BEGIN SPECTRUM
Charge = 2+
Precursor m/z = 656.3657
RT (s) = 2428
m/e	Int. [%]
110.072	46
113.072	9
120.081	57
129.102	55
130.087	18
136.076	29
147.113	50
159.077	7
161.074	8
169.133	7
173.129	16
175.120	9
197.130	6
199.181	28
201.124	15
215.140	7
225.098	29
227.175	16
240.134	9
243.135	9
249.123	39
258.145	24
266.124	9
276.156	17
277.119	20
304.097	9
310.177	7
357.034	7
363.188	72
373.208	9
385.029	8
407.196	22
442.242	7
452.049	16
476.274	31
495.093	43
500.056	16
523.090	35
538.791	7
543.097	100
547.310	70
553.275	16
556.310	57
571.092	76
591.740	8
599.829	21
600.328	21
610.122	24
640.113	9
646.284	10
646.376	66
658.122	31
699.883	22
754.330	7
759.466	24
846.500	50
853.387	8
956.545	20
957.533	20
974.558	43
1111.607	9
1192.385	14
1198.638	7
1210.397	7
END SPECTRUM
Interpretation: LSHQSLVALSEK
Reliability: very strong, 99%
Modifications: none
Formula: C57H98N16O19
Calculated monoisotopic mass: 1310.7194 Da
Precursor error: -2.0 ppm
Explained intensity: 51%
Cleavages seen: 11 of 11
Protein: HAUS augmin-like complex subunit 1 (HAUS1, Q96CS2)
Taxon: Homo sapiens
Measured neutral mass: 1310.717 Da
Residues the ladder does not order: none
Peak labels: immonium H (110.072) | y1-H2O (129.102) | y1-NH3 (130.087) | y1 (147.113) | a2 (173.129) | b2 (201.124) | SH internal (225.098) | y2-H2O (258.145) | HQ internal (266.124) | y2 (276.156) | y3 (363.188) | y4 (476.274) | y5 (547.310) | b5 (553.275) | y10^2+ (556.310) | y11^2+ (599.829) | y11^2+ isotope (600.328) | y6 (646.376) | y7 (759.466) | y8 (846.500) | y9-H2O (956.545) | y9-NH3 (957.533) | y9 (974.558) | y10 (1111.607) | y11 (1198.638)

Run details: Derived from Homo sapiens. Ions fragmented via HCD.